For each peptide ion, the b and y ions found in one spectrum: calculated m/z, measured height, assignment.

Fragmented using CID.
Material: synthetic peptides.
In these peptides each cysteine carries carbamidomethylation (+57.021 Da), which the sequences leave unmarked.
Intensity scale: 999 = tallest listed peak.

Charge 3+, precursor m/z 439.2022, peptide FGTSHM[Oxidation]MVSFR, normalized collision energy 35
161.60 4 y2^2+
175.12 25 y1
205.10 136 b2
205.11 136 y3^2+
306.14 44 b3
320.17 8 y5^2+
322.19 34 y2
339.14 35 b6^2+
393.18 8 b4
393.69 172 y6^2+
404.66 38 b7^2+
409.22 360 y3
454.19 75 b8^2+
462.21 75 y7^2+
497.71 4 b9^2+
505.73 204 y8^2+
508.29 127 y4
530.24 33 b5
556.25 912 y9^2+
571.24 10 b10^2+
584.77 999 y10^2+
639.33 71 y5
677.27 8 b6
786.36 18 y6
808.31 13 b7
907.38 3 b8
923.42 1 y7

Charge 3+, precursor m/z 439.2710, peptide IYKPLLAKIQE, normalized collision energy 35
148.06 150 y1
203.13 5 b3^2+
259.15 21 y4^2+
276.12 29 y2
277.15 177 b2
294.67 179 y5^2+
308.20 118 b5^2+
351.21 908 y6^2+
364.74 567 b6^2+
389.20 43 y3
400.26 131 b7^2+
405.25 23 b3
456.28 40 y8^2+
464.30 17 b8^2+
502.30 32 b4
517.30 187 y4
520.33 772 y9^2+
520.85 509 b9^2+
584.88 292 b10^2+
588.34 677 y5
601.86 999 y10^2+
615.39 171 b5
701.42 95 y6
728.47 78 b6
799.51 63 b7
814.50 6 y7
911.56 109 y8
927.60 11 b8
1039.65 5 y9
1040.69 3 b9

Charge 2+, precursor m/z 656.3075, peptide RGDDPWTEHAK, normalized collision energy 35
214.13 7 b2
218.15 13 y2
271.12 1 b5^2+
293.15 1 y5^2+
329.16 97 b3
355.21 63 y3
364.16 1 b6^2+
386.19 2 y6^2+
414.69 6 b7^2+
444.18 999 b4
479.21 3 b8^2+
484.25 17 y4
492.23 3 y8^2+
541.24 14 b5
547.74 333 b9^2+
578.26 11 y10^2+
583.25 297 b10^2+
585.30 33 y5
727.32 27 b6
771.38 5 y6
828.36 24 b7
868.43 877 y7
957.41 187 b8
983.46 71 y8
1094.46 75 b9
1098.49 3 y9
1155.51 11 y10
1165.50 20 b10

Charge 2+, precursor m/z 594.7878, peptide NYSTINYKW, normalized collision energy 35
205.10 191 y1
278.11 403 b2
305.65 4 y4^2+
333.19 139 y2
362.19 13 y5^2+
365.15 89 b3
412.72 9 y6^2+
456.23 13 y7^2+
466.19 36 b4
492.74 134 b8^2+
496.26 155 y3
537.77 215 y8^2+
579.28 166 b5
610.30 220 y4
693.32 59 b6
723.38 139 y5
824.43 216 y6
856.38 129 b7
911.46 999 y7
984.48 417 b8
1074.53 11 y8

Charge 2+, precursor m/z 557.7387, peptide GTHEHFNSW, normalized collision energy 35
159.08 25 b2
205.10 173 y1
213.09 2 b4^2+
281.62 1 b5^2+
292.13 376 y2
296.14 48 b3
355.16 17 b6^2+
406.17 51 y3
410.17 3 y6^2+
412.18 196 b7^2+
425.18 100 b4
455.69 999 b8^2+
478.70 387 y7^2+
529.23 28 y8^2+
562.24 108 b5
690.30 63 y5
709.31 248 b6
819.34 64 y6
823.35 446 b7
910.38 312 b8
956.40 28 y7

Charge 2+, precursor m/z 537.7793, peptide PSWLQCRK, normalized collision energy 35
185.09 33 b2
296.16 19 y4^2+
303.21 17 y2
371.17 90 b3
445.74 334 y6^2+
463.24 168 y3
464.73 156 b7^2+
484.26 999 b4
489.25 439 y7^2+
591.30 247 y4
612.31 33 b5
704.39 224 y5
772.34 24 b6
890.47 115 y6
928.45 112 b7
977.50 84 y7

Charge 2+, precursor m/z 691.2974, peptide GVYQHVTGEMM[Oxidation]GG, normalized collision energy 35
280.10 141 y3
320.16 11 b3
393.20 8 b7^2+
411.14 410 y4
448.22 20 b4
486.23 16 b9^2+
531.72 13 y10^2+
540.18 38 y5
551.75 93 b10^2+
585.28 74 b5
597.20 332 y6
613.25 321 y11^2+
625.27 999 b11^2+
653.78 245 b12^2+
662.79 75 y12^2+
684.35 87 b6
698.25 41 y7
785.39 417 b7
797.32 42 y8
842.42 84 b8
934.38 86 y9
971.46 683 b9
1062.43 34 y10
1102.50 315 b10
1225.50 20 y11
1249.53 11 b11

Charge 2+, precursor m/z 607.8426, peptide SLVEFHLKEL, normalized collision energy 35
201.12 158 b2
261.14 72 y2
300.19 97 b3
320.19 19 y5^2+
357.18 18 b6^2+
389.24 146 y3
393.73 45 y6^2+
429.23 79 b4
458.25 94 y7^2+
502.32 130 y4
507.78 813 y8^2+
542.30 999 b9^2+
564.33 65 y9^2+
576.30 141 b5
639.38 144 y5
713.36 124 b6
786.45 169 y6
826.45 255 b7
915.49 205 y7
954.54 323 b8
1014.56 172 y8
1083.58 34 b9

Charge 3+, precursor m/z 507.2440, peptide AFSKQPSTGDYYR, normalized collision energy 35
175.12 2 y1
219.11 95 b2
251.13 1 y3^2+
281.65 1 b5^2+
306.14 11 b3
308.64 1 y4^2+
330.18 3 b6^2+
337.15 11 y5^2+
338.18 13 y2
373.70 22 b7^2+
387.67 37 y6^2+
424.22 17 b8^2+
434.24 9 b4
452.73 10 b9^2+
479.72 37 y8^2+
501.25 149 y3
510.24 1 b10^2+
543.75 22 y9^2+
562.30 16 b5
591.77 2 b11^2+
607.79 36 y10^2+
616.27 29 y4
651.31 999 y11^2+
673.29 79 y5
673.31 79 b12^2+
724.84 24 y12^2+
746.38 13 b7
774.34 82 y6
847.43 4 b8
861.37 3 y7
904.45 1 b9
958.43 3 y8
1019.48 1 b10
1086.49 1 y9

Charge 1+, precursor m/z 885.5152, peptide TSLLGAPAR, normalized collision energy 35
302.17 69 b3
343.21 863 y3
414.25 358 y4
415.26 48 b4
471.27 999 y5
472.28 43 b5
543.31 292 b6
584.35 681 y6
640.37 136 b7
697.44 890 y7
711.40 120 b8
784.47 824 y8

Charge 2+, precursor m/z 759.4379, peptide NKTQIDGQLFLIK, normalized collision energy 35
243.15 206 b2
260.20 82 y2
344.19 128 b3
350.68 3 b6^2+
373.28 119 y3
379.20 6 b7^2+
381.25 2 y6^2+
443.22 6 b8^2+
467.27 23 y8^2+
472.25 70 b4
499.77 15 b9^2+
520.35 197 y4
573.30 54 b10^2+
585.34 168 b5
587.85 20 y10^2+
629.84 97 b11^2+
633.43 126 y5
638.37 34 y11^2+
686.39 57 b12^2+
700.36 447 b6
702.42 364 y12^2+
761.49 5 y6
818.51 768 y7
885.44 66 b8
933.54 782 y8
998.53 150 b9
1046.62 514 y9
1145.59 159 b10
1174.68 539 y10
1258.68 408 b11
1275.73 999 y11
1371.76 195 b12

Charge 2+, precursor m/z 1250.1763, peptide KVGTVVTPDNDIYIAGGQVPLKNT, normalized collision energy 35
362.20 37 y3
386.24 12 b4
475.29 13 y4
485.31 95 b5
572.34 769 y5
584.38 252 b6
620.33 6 b12^2+
671.41 140 y6
685.42 491 b7
687.39 25 y13^2+
744.91 2 y14^2+
758.41 9 b14^2+
782.48 41 b8
793.92 6 b15^2+
799.47 28 y7
822.44 7 b16^2+
856.49 79 y8
859.44 7 y16^2+
897.50 517 b9
907.97 58 y17^2+
913.51 353 y9
958.49 56 y18^2+
964.51 36 b19^2+
984.55 478 y10
1008.03 9 y19^2+
1011.55 62 b10
1057.56 6 y20^2+
1069.58 19 b21^2+
1097.63 244 y11
1108.08 9 y21^2+
1126.57 436 b11
1133.63 26 b22^2+
1136.59 51 y22^2+
1186.13 24 y23^2+
1190.65 466 b23^2+
1239.66 62 b12
1260.69 202 y12
1373.78 423 y13
1402.72 194 b13
1488.81 83 y14
1515.81 370 b14
1586.84 286 b15
1602.85 490 y15
1643.86 67 b16
1700.89 69 b17
1717.88 64 y16
1814.93 999 y17
1828.94 142 b18
1915.98 458 y18
1928.01 841 b19

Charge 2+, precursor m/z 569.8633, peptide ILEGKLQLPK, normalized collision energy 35
227.18 268 b2
244.17 336 y2
271.17 5 b5^2+
327.71 2 b6^2+
356.22 73 b3
357.25 124 y3
363.75 9 y6^2+
391.74 4 b7^2+
392.26 112 y7^2+
413.24 22 b4
448.28 751 b8^2+
456.78 679 y8^2+
485.31 107 y4
496.81 21 b9^2+
513.32 835 y9^2+
541.33 208 b5
598.39 335 y5
654.42 88 b6
726.49 89 y6
782.48 152 b7
783.51 719 y7
895.56 737 b8
912.55 999 y8
992.61 25 b9
1025.64 48 y9

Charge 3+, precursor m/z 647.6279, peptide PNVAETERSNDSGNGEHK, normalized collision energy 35
212.10 152 b2
284.17 67 y2
311.17 91 b3
364.67 54 y7^2+
382.21 37 b4
422.18 33 y8^2+
449.22 22 b8^2+
470.24 36 y4
479.20 23 y9^2+
492.74 6 b9^2+
511.25 69 b5
549.76 21 b10^2+
584.28 43 y5
600.77 89 y11^2+
607.28 255 b11^2+
612.30 176 b6
641.30 297 y6
665.29 127 y12^2+
715.82 246 y13^2+
728.33 140 y7
736.32 39 b14^2+
741.34 27 b7
780.34 396 y14^2+
815.86 999 y15^2+
829.36 98 b16^2+
865.39 867 y16^2+
897.89 167 b17^2+
922.41 347 y17^2+
957.40 9 y9
1044.43 6 y10
1098.52 8 b10
1200.54 8 y11
1300.58 3 b12